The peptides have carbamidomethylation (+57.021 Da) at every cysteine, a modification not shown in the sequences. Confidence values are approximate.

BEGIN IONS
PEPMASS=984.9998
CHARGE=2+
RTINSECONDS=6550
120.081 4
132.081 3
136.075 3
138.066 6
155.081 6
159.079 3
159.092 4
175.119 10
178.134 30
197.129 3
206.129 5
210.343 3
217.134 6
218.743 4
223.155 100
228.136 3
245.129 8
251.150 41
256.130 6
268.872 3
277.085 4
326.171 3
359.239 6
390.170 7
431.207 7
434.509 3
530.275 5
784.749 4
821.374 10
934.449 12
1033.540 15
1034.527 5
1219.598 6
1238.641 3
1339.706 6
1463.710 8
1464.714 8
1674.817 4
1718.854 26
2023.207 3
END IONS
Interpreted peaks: 223.155 a(2), 251.150 b(2), 1718.854 y(15), 1033.540 y(9), 934.449 y(8), 175.119 y(1), 821.374 y(7), 245.129 int(PF), 1464.714 y(12) iso1, 1463.710 y(12), 431.207 int(PFW), 155.081 int(PG), 217.134 int(PF-CO), 1219.598 y(10), 256.130 int(PGT), 530.275 int(PFWV), 159.092 immonium W, 120.081 immonium F
Match: HIPGTPFWVITNSNTER
Assignment confidence: fairly confident
Also possible: none
Formula: C89H133N25O26 | Calculated mass: 1967.9854 Da | Precursor error: -0.2 ppm | Cleavages seen: 7 of 16 | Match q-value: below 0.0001 | Neutral mass: 1967.985 Da | Residues the ladder does not order: H1-I2, P3-T5, P6-F7, T11-E16

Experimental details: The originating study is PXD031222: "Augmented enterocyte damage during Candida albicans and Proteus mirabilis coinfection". The study's record names Candida albicans and Proteus mirabilis HI4320. The sample: strain: HI4320; medium: KBM cell culture medium; treatment: none (unconditioned medium); time: 5 h. Proteins were cut into peptides with trypsin. Data were collected on Q Exactive HF.